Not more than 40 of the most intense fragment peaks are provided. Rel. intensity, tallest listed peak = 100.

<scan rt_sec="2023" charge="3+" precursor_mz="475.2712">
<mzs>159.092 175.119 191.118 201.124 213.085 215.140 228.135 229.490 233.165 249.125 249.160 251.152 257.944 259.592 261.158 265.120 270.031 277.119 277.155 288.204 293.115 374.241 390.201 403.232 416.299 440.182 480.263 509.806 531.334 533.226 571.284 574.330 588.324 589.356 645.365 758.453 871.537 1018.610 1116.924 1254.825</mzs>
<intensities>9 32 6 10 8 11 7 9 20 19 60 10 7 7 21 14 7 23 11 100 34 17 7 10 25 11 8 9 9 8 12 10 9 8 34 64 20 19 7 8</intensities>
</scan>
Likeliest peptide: LYEFILNDIRK, confident, 99%
Formula: C67H106N16O18; Matched intensity: 38%; Bond coverage: 6 of 10; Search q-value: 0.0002
Identified fragments: 249.160 [a2], 277.155 [b2], 390.201 [int. EFI], 416.299 [y3], 440.182 [int. YEF], 509.806 [y8²⁺], 574.330 [y9²⁺], 645.365 [y5], 758.453 [y6], 871.537 [y7], 1018.610 [y8]

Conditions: The digestion used trypsin. Fragmentation = HCD.